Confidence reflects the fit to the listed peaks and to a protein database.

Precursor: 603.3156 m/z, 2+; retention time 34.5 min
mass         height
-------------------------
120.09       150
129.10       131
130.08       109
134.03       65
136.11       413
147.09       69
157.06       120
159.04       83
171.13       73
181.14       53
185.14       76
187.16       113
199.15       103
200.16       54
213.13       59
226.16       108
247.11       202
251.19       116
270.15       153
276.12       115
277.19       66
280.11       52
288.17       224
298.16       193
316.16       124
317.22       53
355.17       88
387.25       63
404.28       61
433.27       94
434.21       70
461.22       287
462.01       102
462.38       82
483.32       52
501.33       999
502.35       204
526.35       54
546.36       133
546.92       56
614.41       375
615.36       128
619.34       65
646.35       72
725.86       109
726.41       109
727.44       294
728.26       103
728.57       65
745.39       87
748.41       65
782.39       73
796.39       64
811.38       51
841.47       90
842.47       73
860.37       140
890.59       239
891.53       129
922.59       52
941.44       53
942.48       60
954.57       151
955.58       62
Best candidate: EWYLLPQEK
P(correct): 0.99
Mods: none | Calculated monoisotopic mass: 1204.6128 Da | Share of listed intensity explained: 54% | Backbone bonds with an ion: 7 of 8 | From protein: Chlorite dismutase (Nmar_0515, A9A1Z8) | Protein positions: 134-142 | Species: Nitrosopumilus maritimus | Observed mass: 1204.617 Da | Order taken from the database: E1-W2
Marked peaks:
501.33  y4
136.11  imm Y
614.41  y5
727.44  y6
461.22  b3-H2O
890.59  y7
288.17  a2
502.35  y4 isotope
298.16  b2-H2O
129.10  y1-H2O
891.53  y7 isotope
615.36  y5 isotope
316.16  b2
251.19  y4++
276.12  y2
728.26  y6 isotope
159.04  imm W
147.09  y1
387.25  y3-NH3
404.28  y3
483.32  y4-H2O

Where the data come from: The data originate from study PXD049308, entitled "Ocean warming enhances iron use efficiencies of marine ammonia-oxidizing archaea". The analysed material came from Nitrosopumilus maritimus SCM1. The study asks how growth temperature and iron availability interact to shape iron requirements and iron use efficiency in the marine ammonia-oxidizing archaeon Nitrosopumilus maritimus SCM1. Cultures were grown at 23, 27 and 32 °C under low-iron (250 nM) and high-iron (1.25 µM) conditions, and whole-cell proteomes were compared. Sample details: strain: SCM1; material: whole cells; medium: trace metal clean medium with 1 mM ammonia. Protein digestion was performed with trypsin. Data were collected on Orbitrap Fusion. Low-resolution MS/MS; allow 0.5 m/z on fragment masses.